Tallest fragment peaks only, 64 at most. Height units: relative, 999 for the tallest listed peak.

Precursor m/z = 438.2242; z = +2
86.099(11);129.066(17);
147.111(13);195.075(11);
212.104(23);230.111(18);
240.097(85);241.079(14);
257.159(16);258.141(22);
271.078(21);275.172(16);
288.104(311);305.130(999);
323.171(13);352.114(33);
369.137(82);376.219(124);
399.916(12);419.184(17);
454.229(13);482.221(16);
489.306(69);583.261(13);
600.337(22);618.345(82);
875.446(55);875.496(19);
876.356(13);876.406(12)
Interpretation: EQELTQK
Posterior probability: 99%
Not ruled out: none in contention
Modified residues: none; Elemental formula: C36H62N10O15; Monoisotopic mass: 874.4396 Da; Precursor error: -6.6 ppm; Intensity explained: 30%; Cleavages seen: 5 of 6; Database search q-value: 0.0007; Neutral mass: 874.434 Da; Residues whose order the peaks leave open: E1-Q2
Interpreted peaks: Imm-L/I (86.099), y1+ (147.111), a2+ (230.111), b2-H2O+ (240.097), b2-NH3+ (241.079), y2-H2O+ (257.159), y2-NH3+ (258.141), y2+ (275.172), b3-H2O+ (369.137), y3+ (376.219), b4-H2O+ (482.221), y4+ (489.306), b5-H2O+ (583.261), y5-H2O+ (600.337), y5+ (618.345), prec+ (875.446)

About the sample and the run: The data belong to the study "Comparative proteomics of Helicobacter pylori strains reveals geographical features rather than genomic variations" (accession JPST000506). The sample: organism: Helicobacter pylori. Digestion of the proteins employed trypsin.